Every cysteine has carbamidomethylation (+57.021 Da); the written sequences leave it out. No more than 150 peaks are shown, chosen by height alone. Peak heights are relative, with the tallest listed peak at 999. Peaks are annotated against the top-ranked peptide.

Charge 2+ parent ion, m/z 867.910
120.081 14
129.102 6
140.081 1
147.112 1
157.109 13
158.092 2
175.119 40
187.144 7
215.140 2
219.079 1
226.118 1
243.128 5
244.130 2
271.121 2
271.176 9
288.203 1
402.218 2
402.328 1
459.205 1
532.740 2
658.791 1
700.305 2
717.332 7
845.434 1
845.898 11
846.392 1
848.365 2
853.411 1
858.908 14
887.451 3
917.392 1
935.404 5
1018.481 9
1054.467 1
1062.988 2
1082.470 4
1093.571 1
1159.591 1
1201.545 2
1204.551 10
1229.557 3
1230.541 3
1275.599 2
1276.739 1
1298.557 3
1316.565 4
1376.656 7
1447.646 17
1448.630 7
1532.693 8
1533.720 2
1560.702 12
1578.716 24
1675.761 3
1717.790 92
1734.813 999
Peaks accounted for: F immonium 120.081 | y1-18 157.109 | y1-17 158.092 | y1 175.119 | b2-17 271.121 | y2-17 271.176 | y2 288.203 | y3-17 402.218 | b9-18^2+ 459.205 | b10-18^2+ 532.740 | b12^2+ 658.791 | b7-17 700.305 | b7 717.332 | b8 848.365 | parent-18^2+ 858.908 | y7 887.451 | b9-18 917.392 | b9 935.404 | y8 1018.481 | b10 1082.470 | a11 1201.545 | y10 1204.551 | b11 1229.557 | y11 1275.599 | b12-18 1298.557 | b12 1316.565 | y12 1376.656 | b13 1447.646 | b14 1560.702 | y14 1578.716 | parent 1734.813
Top candidate: RMATAGEMSFFSMLR
Confidence: toss-up
Neutral mass: 1733.805 Da

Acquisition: The sample derives from Nitrososphaera viennensis EN76. Conditions of this sample: strain: EN76; material: cells; treatment: copper limitation (TETA chelator); time: 13 days; extract: TRIzol protein extract. The protease used was trypsin. Mass spectrometer: Q Exactive Plus. Fragment peaks have been charge-reduced to 1+ wherever their charge could be determined.